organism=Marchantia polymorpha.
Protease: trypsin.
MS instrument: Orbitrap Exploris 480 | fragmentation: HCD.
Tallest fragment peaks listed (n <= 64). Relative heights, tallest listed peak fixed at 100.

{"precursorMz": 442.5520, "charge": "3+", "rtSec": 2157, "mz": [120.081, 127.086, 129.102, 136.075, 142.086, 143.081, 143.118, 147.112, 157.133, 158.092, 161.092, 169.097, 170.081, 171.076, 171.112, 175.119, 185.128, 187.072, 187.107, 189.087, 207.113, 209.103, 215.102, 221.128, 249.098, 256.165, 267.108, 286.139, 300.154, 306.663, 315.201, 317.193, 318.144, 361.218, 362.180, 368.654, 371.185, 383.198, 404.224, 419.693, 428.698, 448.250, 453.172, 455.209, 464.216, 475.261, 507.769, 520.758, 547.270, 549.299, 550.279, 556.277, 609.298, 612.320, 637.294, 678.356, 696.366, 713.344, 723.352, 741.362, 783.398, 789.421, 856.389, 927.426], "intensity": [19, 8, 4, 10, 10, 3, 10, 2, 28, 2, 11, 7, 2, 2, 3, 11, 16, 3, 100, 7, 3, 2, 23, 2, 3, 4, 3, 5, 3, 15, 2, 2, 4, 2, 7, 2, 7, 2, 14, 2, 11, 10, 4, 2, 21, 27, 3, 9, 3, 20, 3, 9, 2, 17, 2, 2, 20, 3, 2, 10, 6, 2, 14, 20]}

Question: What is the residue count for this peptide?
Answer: Peptide length = 13 residues.

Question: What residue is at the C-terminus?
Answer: Arginine, i.e. R.

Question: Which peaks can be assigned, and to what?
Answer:
y(1) +R 175.119
y(3) +AA 317.193
y(4) +S 404.224
y(5) +A 475.261
y(6) +H 612.320
y(6)++ 306.663
y(7) +E 741.362
y(7)++ 371.185
y(8) +D 856.389
y(8)++ 428.698
y(9) +A 927.426
y(9)++ 464.216
y(10)++ +L 520.758
y(11)++ +A 556.277
b(2) +DV 215.102
b(3) +A 286.139
y(1)-NH3 158.092
y(7)-H2O 723.352
y(7)-H2O++ 362.180
y(8)-H2O++ 419.693
y(9)-H2O++ 455.209
y(11)-H2O++ 547.270
a(2) 187.107
int AA 143.081
int VA-CO 143.118
int AL-CO 157.133
int VA 171.112
int AL 185.128
int AD 187.072
int HA 209.103
int EH-H2O 249.098
int ALA 256.165
int EH 267.108
int LAD 300.154
int ADEH 453.172

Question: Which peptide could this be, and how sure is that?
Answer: DVALADEHASAAR
Probability: 99%
Probably mixed in: TSFTSVSR, charge 2, m/z 442.73; its peaks: b(2) 189.087, y(3) 361.218, y(4) 448.250, y(5) 549.299, y(6) 696.366, y(7) 783.398